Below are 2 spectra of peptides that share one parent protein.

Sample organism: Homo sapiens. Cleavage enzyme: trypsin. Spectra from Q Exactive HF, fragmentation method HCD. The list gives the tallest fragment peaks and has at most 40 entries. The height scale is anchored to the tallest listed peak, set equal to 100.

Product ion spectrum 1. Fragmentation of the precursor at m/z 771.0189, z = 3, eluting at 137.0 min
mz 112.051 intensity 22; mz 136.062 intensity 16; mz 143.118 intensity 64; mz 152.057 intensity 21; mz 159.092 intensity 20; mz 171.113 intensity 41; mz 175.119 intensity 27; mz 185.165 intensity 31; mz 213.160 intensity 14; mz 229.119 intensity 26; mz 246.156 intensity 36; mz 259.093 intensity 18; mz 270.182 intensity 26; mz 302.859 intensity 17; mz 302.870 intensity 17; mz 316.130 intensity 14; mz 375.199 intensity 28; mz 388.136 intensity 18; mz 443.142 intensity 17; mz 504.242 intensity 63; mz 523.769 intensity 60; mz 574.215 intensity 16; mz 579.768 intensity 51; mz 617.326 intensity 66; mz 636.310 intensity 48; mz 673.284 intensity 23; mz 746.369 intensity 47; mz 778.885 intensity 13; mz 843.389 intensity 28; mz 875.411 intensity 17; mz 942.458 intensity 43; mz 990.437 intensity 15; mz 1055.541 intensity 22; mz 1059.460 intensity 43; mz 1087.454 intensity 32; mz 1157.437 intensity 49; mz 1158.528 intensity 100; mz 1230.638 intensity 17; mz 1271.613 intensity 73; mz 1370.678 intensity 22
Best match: GLVEEEWVIVS(+79.97)DEEIEEAR [99%]
Fragment ions: a_2 143.118 | Imm-W 159.092 | b_2 171.113 | y_1 175.119 | internal-LV-28 185.165 | internal-LV 213.160 | internal-VE 229.119 | y_2 246.156 | internal-EE 259.093 | b_3 270.182 | internal-EW 316.130 | y_3 375.199 | internal-EEE 388.136 | y_4 504.242 | internal-EEEW 574.215 | y_10-98^2 579.768 | y_5 617.326 | y_11-98^2 636.310 | y_6 746.369 | y_13-98^2 778.885 | b_7 843.389 | y_7 875.411 | b_8 942.458 | y_8 990.437 | b_9 1055.541 | y_9-98 1059.460 | y_9 1157.437 | y_10-98 1158.528 | y_11-98 1271.613 | y_12-98 1370.678

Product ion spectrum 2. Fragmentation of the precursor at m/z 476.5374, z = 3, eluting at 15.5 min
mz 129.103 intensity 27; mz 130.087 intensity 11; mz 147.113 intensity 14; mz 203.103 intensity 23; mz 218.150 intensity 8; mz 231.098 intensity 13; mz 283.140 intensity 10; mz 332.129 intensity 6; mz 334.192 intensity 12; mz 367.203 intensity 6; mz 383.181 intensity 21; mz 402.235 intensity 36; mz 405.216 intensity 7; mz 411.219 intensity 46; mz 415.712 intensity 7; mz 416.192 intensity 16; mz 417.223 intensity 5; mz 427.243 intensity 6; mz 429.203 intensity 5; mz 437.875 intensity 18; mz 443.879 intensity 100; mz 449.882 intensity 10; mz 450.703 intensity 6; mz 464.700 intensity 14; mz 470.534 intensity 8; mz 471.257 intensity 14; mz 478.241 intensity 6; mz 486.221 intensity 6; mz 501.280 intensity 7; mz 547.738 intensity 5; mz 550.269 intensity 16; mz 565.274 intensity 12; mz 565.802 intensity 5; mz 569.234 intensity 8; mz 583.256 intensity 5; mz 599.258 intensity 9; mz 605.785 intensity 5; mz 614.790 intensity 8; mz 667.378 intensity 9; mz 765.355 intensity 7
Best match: TEKHS(+79.97)PVS(+79.97)PSAK [99%]
Fragment ions: y_1-18 129.103 | y_1-17 130.087 | y_1 147.113 | a_2 203.103 | y_2 218.150 | b_2 231.098 | b_5-98^2 283.140 | b_5^2 332.129 | y_7-98^2 334.192 | y_7^2 383.181 | y_4 402.235 | p-98^3 443.879 | b_8-98^2 464.700 | p-18^3 470.534 | y_5-98 471.257 | b_4-18 478.241 | y_9-98^2 486.221 | y_10-98^2 550.269 | b_5-98 565.274 | y_5 569.234 | y_10^2 599.258 | y_11-98^2 614.790 | y_7-98 667.378 | y_7 765.355

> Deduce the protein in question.
Ankyrin-2 (ANK2, Q01484).